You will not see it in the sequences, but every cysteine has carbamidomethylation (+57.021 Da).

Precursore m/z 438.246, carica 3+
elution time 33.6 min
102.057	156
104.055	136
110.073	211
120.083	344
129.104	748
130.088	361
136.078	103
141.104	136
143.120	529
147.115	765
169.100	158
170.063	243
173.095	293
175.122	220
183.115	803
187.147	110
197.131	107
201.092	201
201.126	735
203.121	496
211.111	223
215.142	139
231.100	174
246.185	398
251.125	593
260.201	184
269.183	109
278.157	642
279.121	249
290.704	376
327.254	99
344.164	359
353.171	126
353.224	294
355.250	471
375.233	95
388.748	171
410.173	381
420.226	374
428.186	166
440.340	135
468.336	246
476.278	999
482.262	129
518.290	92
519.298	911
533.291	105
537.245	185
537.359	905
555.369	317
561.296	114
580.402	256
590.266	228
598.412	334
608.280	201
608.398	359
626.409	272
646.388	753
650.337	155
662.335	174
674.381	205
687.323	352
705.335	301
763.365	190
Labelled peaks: b5 (537.359), y1 (147.115), y1-H2O (129.104), y2 (278.157), b3 (355.250), y1-NH3 (130.088), y7-H2O^2 (344.164), b6 (608.398), y7-H2O (687.323), b2-NH3^2 (120.083), y7 (705.335), internal VIS[Dehydrated]A (353.224), a6 (580.402), b4 (468.336), y6-H2O (590.266), y6 (608.280), y5 (537.245), b8^2 (388.748), internal PASGD (428.186), immonium M (104.055), a4 (440.340), y7^2 (353.171), b5^2 (269.183), a3 (327.254), b11^2 (518.290)
Matches:
- RVVIS[Dehydrated]APASGDMK	70%
- another sequence or form	30%

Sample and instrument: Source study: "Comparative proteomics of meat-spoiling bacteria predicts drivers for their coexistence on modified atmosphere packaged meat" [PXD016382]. Recorded for this sample: material: bacterial cells; medium: meat simulation medium; time: exponential growth phase. Protease: trypsin. Precursors were fragmented using HCD; instrument: Q Exactive HF-X.